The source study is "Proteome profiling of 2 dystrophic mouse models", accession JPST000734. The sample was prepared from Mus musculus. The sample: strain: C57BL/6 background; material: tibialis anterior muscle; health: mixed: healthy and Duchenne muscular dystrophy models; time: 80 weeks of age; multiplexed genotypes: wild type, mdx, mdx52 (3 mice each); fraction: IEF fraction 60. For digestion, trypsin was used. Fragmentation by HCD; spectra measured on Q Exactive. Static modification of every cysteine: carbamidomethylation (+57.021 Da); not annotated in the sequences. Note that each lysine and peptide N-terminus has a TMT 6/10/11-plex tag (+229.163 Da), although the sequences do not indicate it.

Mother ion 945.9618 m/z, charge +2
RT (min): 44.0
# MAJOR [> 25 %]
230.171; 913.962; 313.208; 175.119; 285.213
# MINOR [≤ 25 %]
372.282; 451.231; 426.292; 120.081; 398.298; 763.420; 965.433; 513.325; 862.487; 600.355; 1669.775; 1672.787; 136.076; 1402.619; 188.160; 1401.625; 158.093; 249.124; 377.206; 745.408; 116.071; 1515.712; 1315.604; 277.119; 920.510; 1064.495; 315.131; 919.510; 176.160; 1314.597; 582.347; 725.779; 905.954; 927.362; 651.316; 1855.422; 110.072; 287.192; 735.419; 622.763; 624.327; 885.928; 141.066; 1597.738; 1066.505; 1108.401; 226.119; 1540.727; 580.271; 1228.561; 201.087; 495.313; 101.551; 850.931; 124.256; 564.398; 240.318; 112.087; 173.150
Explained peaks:
y1 +R	175.119
y3 +FE	451.231
y4 +E	580.271
y5 +A	651.316
y8 +GE[+14.0157]N	965.433
y9 +V	1064.495
y11 +SY	1314.597
y12 +S	1401.625
b1 +M[+15.9949]	377.206
y1-NH3	158.093
b2-CH4SO	426.292
b3-CH4SO	513.325
b4-CH4SO	600.355
b5-CH4SO	763.420
b6-CH4SO	862.487
b7-CH4SO	919.510
parent-CH4SO^2	913.962
internal-GE[+14.0157]N	315.131
imm(R-NH3)	112.087
imm(F)	120.081
imm(Y)	136.076
cleaved tag	230.171
b7-CH4SO M+1	920.510
y11 M+1	1315.604
y12 M+1	1402.619
Best hit: M[+15.9949]ISSYVGE[+14.0157]NAEFER (85%) / anything else (15%)
Mods: oxidation on M1 and methylation on E8; Formula: C79[13C]4H128N19[15N]O28S; Calculated mass: 1889.9032 Da; Mass error: +3.1 ppm; Cleavages seen: 9 of 13; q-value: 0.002; From protein: Succinyl-CoA:3-ketoacid coenzyme A transferase 1, mitochondrial (Oxct1, Q9D0K2); Observed mass: 1889.909 Da; Order not shown by the fragments: S4-Y5, G7-N9, F12-E13